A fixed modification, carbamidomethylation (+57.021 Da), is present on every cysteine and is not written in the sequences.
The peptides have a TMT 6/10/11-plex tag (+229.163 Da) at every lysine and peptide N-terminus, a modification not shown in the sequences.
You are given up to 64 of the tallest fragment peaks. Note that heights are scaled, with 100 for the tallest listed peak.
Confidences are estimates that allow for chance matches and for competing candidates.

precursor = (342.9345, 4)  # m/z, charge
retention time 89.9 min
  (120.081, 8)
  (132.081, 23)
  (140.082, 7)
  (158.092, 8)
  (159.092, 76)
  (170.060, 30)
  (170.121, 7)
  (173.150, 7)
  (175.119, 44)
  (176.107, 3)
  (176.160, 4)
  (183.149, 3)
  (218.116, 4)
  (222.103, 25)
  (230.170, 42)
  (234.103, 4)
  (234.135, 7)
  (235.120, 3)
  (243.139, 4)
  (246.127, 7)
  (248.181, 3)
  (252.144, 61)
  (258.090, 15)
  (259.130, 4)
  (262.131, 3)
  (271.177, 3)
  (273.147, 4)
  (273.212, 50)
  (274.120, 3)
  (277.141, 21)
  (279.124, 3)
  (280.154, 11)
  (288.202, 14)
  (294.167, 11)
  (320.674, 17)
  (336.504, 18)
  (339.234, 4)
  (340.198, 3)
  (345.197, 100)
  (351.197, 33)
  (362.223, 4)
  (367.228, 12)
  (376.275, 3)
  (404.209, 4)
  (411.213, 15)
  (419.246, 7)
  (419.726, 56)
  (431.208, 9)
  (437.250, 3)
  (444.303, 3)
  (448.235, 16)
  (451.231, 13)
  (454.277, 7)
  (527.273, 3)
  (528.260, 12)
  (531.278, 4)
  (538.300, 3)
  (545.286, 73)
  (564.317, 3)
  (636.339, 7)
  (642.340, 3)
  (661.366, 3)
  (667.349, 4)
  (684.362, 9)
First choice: DWHRPCLR
Confidence in the match: near certain, 99%
PTMs: only the fixed ones; Error: +0.4 ppm; Explained intensity: 59%; Backbone bonds with an ion: 7 of 7; Source protein: Cysteine-rich protein 2 (CRIP2, P52943); Protein positions: 145-152; Taxon: Homo sapiens; Order not fixed by the main ion series: none
Fragment matches: y1-NH3+ at 158.092 | imm. W at 159.092 | y1+ at 175.119 | tag ion at 230.170 | int CL-CO at 246.127 | int PC at 258.090 | y2-NH3+ at 271.177 | y4++ at 273.147 | int CL at 274.120 | y6+++ at 280.154 | y2+ at 288.202 | int HR at 294.167 | b1+ at 345.197 | y5++ at 351.197 | b4-NH3++ at 404.209 | y6-NH3++ at 411.213 | y6++ at 419.726 | y3-NH3+ at 431.208 | y3+ at 448.235 | y4-H2O+ at 527.273 | y4-NH3+ at 528.260 | b2+ at 531.278 | y4+ at 545.286 | y5-NH3+ at 684.362

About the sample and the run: Sample species: Homo sapiens. Experimental condition: material: lung tissue; clinical group: never-smoker lung adenocarcinoma without EGFR or ALK alteration; extract: tryptic peptides, high-pH reversed-phase fraction, global proteome; fraction: 20. The protein sample was treated with trypsin for digestion. Measured on Q Exactive (HCD).